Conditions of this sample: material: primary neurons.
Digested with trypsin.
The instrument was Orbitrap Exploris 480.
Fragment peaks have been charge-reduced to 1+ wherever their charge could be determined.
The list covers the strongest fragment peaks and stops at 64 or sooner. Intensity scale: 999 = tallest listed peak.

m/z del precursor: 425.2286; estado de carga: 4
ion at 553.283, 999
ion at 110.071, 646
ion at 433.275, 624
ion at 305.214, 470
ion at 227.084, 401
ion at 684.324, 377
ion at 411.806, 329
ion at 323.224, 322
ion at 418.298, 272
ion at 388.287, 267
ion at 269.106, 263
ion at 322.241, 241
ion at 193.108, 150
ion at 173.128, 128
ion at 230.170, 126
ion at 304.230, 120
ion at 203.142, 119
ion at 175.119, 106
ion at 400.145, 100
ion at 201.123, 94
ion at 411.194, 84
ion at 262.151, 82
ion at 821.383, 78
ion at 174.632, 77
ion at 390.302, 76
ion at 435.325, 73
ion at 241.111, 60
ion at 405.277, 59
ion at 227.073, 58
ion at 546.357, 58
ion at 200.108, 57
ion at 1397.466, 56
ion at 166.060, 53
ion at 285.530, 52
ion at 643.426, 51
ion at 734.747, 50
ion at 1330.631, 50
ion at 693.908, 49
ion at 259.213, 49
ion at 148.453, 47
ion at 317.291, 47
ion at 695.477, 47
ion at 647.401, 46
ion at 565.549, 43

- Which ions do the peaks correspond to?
  m/z 175.119: y1
m/z 262.151: y2
m/z 200.108: y3++
m/z 553.283: y5
m/z 684.324: y6
m/z 821.383: y7
m/z 411.194: y7++
m/z 433.275: b1
m/z 546.357: b2
m/z 647.401: b3
m/z 405.277: a1
m/z 173.128: internal TV-CO
m/z 201.123: internal TV
m/z 241.111: internal MH-CO
m/z 269.106: internal MH
m/z 400.145: internal MHM
m/z 110.071: Imm-H
m/z 305.214: whole tag

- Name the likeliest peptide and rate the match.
  #1 (tmtpro)-QLTVMHMPGHSR (99%)